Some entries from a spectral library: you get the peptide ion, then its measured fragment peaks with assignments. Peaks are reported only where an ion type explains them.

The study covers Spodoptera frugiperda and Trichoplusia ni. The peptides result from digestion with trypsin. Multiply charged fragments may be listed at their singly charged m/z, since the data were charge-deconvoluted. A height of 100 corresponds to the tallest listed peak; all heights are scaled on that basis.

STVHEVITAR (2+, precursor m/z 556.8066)
110.072 100 imm(H)
112.087 3 imm(R-NH3)
158.092 9 y_1-NH3
161.092 8 a_2
171.077 9 b_2-H2O
175.119 44 y_1
189.087 16 b_2
246.157 5 y_2
270.145 6 b_3-H2O
330.179 5 y_3-NH3
347.203 7 y_3
348.165 6 int. VHE-H2O
366.177 9 int. VHE
397.222 10 a_4
425.213 8 b_4
460.289 14 y_4
554.255 7 b_5
559.356 40 y_5
653.330 3 b_6
670.389 4 y_6-H2O
688.399 67 y_6
825.458 99 y_7
924.529 13 y_8
Certainty: 99%

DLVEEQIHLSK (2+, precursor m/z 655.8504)
129.103 6 y_1-H2O
130.087 5 y_1-NH3
147.113 10 y_1
201.123 95 a_2
229.119 100 b_2
234.146 9 y_2
251.150 6 int. IH
310.181 5 b_3-H2O
328.186 12 b_3
347.231 22 y_3
484.290 32 y_4
541.800 21 y_9++
725.435 12 y_6
854.476 57 y_7
965.501 8 y_8-H2O
983.516 82 y_8
1082.583 44 y_9
Certainty: 99%

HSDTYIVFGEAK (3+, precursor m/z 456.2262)
120.081 22 imm(F)
129.103 14 y_1-H2O
130.086 5 y_1-NH3
136.076 33 imm(Y)
147.113 12 y_1
185.165 5 int. IV-CO
187.071 6 int. GE
200.140 7 y_2-H2O
201.087 2 int. EA
205.097 8 int. FG
213.160 1 int. IV
218.150 35 y_2
219.150 12 int. VF-CO
225.099 14 b_2
247.144 5 int. VF
258.109 7 int. GEA
304.164 5 int. VFG
322.112 1 b_3-H2O
325.679 1 y_6++
329.181 7 y_3-H2O
334.140 17 int. FGE
340.125 10 b_3
347.192 4 y_3
386.205 1 y_4-H2O
404.214 48 y_4
413.181 1 a_4
423.163 20 b_4-H2O
433.210 2 int. VFGE
441.173 36 b_4
533.276 1 y_5-H2O
551.283 100 y_5
576.242 29 a_5
586.225 46 b_5-H2O
604.236 83 b_5
650.352 75 y_6
689.325 12 a_6
699.307 7 b_6-H2O
717.322 49 b_6
763.439 10 y_7
816.391 5 b_7
Certainty: 99%

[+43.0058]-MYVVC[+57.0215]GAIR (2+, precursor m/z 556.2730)
136.076 30 imm(Y)
147.058 19 a_1
175.054 34 b_1
175.119 7 y_1
289.096 4 int. C[+57.0215]GA
338.118 36 b_2
416.263 9 y_4
437.188 6 b_3
576.293 51 y_5
675.361 100 y_6
774.431 55 y_7
937.496 54 y_8
Certainty: 90%